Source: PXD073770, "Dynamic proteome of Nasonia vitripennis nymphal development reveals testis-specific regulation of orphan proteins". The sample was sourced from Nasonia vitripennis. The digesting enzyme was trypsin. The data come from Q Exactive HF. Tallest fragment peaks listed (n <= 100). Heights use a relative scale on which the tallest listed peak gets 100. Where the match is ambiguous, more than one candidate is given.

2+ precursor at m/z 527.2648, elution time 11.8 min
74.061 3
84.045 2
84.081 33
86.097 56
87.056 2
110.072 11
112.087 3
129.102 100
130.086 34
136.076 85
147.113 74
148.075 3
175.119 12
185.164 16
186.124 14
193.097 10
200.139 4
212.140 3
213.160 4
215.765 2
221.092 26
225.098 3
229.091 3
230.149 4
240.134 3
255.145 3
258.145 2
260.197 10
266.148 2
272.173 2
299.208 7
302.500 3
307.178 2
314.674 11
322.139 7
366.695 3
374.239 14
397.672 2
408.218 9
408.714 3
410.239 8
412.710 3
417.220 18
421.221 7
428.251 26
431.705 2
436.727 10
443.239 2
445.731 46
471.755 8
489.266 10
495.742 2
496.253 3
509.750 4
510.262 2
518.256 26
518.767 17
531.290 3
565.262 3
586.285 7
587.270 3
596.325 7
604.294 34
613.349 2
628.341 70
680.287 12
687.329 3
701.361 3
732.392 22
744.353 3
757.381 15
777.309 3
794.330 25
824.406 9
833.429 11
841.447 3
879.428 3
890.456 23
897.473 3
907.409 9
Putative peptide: YGTKDDNIK (99%)
Chemical formula: C45H72N12O17 | Share of listed intensity explained: 69% | Backbone bonds with an ion: 8 of 8 | From protein: Heat shock protein 83 (100114164, A0A7M7G1R4) | Location: 406-414 | Measured neutral mass: 1052.515 Da
Labelled peaks: y_1 147.11, y_2 260.20, y_3 374.24, y_4 489.27, y_5 604.29, y_6 732.39, y_6++ 366.70, y_7 833.43, y_7++ 417.22, y_8 890.46, y_8++ 445.73, b_2 221.09, b_3 322.14, b_5 565.26, b_6 680.29, b_7 794.33, b_7++ 397.67, b_8 907.41, y_1-H2O 129.10, y_1-NH3 130.09, y_5-H2O 586.29, y_5-NH3 587.27, y_7-H2O++ 408.22, y_8-H2O++ 436.73, b_7-NH3 777.31, a_2 193.10, parent-H2O++ 518.26, int TK-H2O 212.14, int TK 230.15, immonium T 74.06, immonium K-NH3 84.08, immonium L/I 86.10, immonium N 87.06, immonium Y 136.08